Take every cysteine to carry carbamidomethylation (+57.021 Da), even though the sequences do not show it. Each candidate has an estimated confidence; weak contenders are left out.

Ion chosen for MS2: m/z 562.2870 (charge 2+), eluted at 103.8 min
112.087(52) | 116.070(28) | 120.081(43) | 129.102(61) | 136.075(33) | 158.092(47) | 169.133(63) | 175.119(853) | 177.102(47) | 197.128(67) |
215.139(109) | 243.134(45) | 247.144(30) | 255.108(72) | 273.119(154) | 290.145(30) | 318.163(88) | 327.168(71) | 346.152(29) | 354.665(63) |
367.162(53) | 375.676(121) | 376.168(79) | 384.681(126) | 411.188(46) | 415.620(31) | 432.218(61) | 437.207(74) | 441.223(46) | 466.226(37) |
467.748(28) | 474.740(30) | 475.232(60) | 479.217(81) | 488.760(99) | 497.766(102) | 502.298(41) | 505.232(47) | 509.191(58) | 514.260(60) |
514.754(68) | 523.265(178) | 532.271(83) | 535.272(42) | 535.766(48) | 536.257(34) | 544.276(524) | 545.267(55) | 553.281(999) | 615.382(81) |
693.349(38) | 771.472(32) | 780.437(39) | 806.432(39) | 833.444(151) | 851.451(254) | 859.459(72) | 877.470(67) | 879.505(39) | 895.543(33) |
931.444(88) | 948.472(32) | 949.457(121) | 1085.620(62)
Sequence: EIIDLVLDR with a calcium ion in place of two protons (+37.947 Da); the site is not settled
Chance of being right: 45%
Other candidates: ELIDLVLDR plus a calcium ion in place of two protons (+37.947 Da), site not determined (confidence 45%)
Observed mass: 1122.559 Da
Assigned peaks for the leading candidate:
112.087(52) <immonium R-NH3> | 116.070(28) <unknown> | 120.081(43) <unknown> | 129.102(61) <unknown> | 136.075(33) <unknown> | 158.092(47) <y1-NH3> | 169.133(63) <unknown> | 175.119(853) <y1> | 177.102(47) <unknown> | 197.128(67) <unknown> |
215.139(109) <a2> | 243.134(45) <b2> | 247.144(30) <unknown> | 255.108(72) <unknown> | 273.119(154) <y2-NH3> | 290.145(30) <y2> | 318.163(88) <unknown> | 327.168(71) <unknown> | 346.152(29) <unknown> | 354.665(63) <unknown> |
367.162(53) <unknown> | 375.676(121) <y6-H2O^2> | 376.168(79) <y6-NH3^2> | 384.681(126) <y6^2> | 411.188(46) <unknown> | 415.620(31) <unknown> | 432.218(61) <y7-H2O^2> | 437.207(74) <unknown> | 441.223(46) <y7^2> | 466.226(37) <unknown> |
467.748(28) <unknown> | 474.740(30) <unknown> | 475.232(60) <unknown> | 479.217(81) <int. ID[+37.9469]LV> | 488.760(99) <y8-H2O^2> | 497.766(102) <y8^2> | 502.298(41) <y4> | 505.232(47) <unknown> | 509.191(58) <b4> | 514.260(60) <unknown> |
514.754(68) <unknown> | 523.265(178) <unknown> | 532.271(83) <unknown> | 535.272(42) <unknown> | 535.766(48) <unknown> | 536.257(34) <unknown> | 544.276(524) <unknown> | 545.267(55) <unknown> | 553.281(999) <parent-H2O^2> | 615.382(81) <y5> |
693.349(38) <unknown> | 771.472(32) <unknown> | 780.437(39) <unknown> | 806.432(39) <unknown> | 833.444(151) <unknown> | 851.451(254) <unknown> | 859.459(72) <unknown> | 877.470(67) <unknown> | 879.505(39) <unknown> | 895.543(33) <unknown> |
931.444(88) <b8-H2O> | 948.472(32) <unknown> | 949.457(121) <b8> | 1085.620(62) <unknown>

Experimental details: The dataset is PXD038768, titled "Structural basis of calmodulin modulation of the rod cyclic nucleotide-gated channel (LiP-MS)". The origin of the sample is Bos taurus. Sample details: material: rod outer segment membranes. The protease here was trypsin. Recorded with HCD fragmentation (instrument: Orbitrap Exploris 480).